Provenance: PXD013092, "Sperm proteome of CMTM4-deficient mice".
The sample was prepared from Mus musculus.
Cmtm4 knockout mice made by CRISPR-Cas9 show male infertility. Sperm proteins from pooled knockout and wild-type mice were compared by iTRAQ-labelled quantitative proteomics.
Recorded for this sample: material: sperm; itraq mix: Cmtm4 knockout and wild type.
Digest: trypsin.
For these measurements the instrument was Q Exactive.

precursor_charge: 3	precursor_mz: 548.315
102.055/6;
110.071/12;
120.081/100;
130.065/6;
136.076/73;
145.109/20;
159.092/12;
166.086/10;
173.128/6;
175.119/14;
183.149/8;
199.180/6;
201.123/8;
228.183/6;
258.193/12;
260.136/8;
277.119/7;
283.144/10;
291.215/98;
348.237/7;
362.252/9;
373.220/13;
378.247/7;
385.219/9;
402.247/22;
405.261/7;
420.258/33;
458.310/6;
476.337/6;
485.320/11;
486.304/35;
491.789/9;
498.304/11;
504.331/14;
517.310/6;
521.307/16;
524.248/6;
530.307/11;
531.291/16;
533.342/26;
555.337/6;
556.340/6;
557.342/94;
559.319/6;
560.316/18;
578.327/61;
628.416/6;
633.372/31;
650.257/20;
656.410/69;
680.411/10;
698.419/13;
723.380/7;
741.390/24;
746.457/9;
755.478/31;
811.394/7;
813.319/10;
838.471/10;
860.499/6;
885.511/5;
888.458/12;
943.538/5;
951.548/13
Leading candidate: [iTRAQ4plex]-DLLAVVFYGTEK[iTRAQ4plex]
Conf.: 99%
Runners-up: none found
PTMs: an iTRAQ 4-plex tag on the N-terminus and an iTRAQ 4-plex tag on K12 | Chemical formula: C72[13C]6H123N15[15N]2O21 | Calculated monoisotopic mass: 1641.9221 Da | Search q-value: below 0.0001 | Protein: X-ray repair cross-complementing protein 6 (Xrcc6, P23475) | Protein's organism: Mus musculus | Neutral mass: 1641.923 Da | Order taken from the database: none
Annotated peaks:
* 291.215 = y1
* 420.258 = y2
* 521.307 = y3
* 578.327 = y4
* 741.390 = y5
* 888.458 = y6
* 260.136 = b1
* 373.220 = b2
* 486.304 = b3
* 557.342 = b4
* 656.410 = b5
* 755.478 = b6
* 402.247 = y2-H2O
* 560.316 = y4-H2O
* 723.380 = y5-H2O
* 458.310 = a3
* 628.416 = a5
* 102.055 = Imm-E
* 120.081 = Imm-F
* 136.076 = Imm-Y
* 145.109 = tag ion